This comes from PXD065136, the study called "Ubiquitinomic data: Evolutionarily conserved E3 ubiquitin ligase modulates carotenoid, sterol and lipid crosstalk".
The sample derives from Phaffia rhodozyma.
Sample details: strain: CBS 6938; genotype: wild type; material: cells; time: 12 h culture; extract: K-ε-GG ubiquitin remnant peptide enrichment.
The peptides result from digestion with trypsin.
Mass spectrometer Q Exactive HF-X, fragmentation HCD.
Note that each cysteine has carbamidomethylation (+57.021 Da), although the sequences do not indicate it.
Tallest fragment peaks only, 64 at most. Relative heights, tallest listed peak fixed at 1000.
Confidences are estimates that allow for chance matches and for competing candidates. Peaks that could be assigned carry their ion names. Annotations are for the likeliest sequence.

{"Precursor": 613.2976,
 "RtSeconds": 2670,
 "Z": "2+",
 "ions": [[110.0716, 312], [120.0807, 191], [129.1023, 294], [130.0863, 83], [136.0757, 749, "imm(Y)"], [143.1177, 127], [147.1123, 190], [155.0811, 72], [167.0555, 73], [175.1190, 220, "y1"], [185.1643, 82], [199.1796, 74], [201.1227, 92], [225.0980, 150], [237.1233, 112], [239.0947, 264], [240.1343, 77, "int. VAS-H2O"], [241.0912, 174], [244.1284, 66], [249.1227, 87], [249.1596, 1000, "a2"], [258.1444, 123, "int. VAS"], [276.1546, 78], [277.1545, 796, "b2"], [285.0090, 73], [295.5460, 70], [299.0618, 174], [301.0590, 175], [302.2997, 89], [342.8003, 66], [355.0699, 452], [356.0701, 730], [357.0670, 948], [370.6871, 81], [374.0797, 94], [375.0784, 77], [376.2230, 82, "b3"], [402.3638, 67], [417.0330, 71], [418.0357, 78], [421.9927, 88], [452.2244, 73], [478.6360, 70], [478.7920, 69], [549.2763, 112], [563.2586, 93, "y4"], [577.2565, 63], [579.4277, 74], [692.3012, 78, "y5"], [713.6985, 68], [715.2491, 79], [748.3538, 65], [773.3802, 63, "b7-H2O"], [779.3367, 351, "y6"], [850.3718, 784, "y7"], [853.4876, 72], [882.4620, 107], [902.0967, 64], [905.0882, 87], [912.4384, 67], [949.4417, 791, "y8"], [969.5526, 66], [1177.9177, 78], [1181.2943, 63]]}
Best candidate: YLVASEQMER [99%]
Modified residues: none
Formula: C52H84N14O18S
Mass error: -0.2 ppm
Backbone bonds with an ion: 6 of 9
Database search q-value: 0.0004
Taxon: Phaffia rhodozyma
Observed mass: 1224.581 Da